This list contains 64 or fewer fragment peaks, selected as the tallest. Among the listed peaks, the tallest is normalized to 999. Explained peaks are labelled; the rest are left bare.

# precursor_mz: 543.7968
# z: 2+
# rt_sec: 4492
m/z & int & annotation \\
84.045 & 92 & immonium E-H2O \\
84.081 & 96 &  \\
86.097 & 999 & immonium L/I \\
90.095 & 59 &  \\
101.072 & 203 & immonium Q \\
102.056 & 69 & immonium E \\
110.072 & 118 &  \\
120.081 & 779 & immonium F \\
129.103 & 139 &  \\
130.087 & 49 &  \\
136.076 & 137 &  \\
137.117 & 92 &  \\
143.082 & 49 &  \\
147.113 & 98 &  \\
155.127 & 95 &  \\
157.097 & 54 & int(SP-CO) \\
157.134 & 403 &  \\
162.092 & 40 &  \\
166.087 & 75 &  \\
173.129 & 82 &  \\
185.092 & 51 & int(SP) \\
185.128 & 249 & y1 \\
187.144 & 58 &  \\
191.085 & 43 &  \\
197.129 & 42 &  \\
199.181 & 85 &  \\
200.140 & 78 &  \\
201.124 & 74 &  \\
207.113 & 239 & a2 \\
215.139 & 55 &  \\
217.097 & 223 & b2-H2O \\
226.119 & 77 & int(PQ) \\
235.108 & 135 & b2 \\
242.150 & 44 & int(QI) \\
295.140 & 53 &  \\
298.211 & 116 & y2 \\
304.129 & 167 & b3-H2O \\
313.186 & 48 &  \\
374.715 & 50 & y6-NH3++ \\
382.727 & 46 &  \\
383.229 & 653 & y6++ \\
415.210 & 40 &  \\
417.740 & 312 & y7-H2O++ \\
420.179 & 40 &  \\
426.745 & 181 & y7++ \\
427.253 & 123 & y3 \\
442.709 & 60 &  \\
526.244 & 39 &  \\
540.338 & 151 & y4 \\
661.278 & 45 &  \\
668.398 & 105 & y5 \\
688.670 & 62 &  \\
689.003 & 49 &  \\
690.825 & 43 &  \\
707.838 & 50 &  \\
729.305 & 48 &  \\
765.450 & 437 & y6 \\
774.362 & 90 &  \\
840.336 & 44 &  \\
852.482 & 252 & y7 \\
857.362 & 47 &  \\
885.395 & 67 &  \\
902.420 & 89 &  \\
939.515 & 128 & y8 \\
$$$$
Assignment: FSSPQIEIR(+10.01) (0.99)
Modifications: a heavy SILAC label on R9; Precursor mass error: +4.2 ppm; Cleavages seen: 8 of 8; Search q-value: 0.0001; Source protein: Xylulose kinase (Dmel\CG3534, Q9VEQ0); Residues: 412-420; Taxon: Drosophila melanogaster; Order taken from the database: none

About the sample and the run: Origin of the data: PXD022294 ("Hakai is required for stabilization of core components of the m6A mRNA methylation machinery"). The sample originates from Drosophila melanogaster. The peptides result from digestion with trypsin. Spectra were recorded on Q Exactive Plus using HCD fragmentation.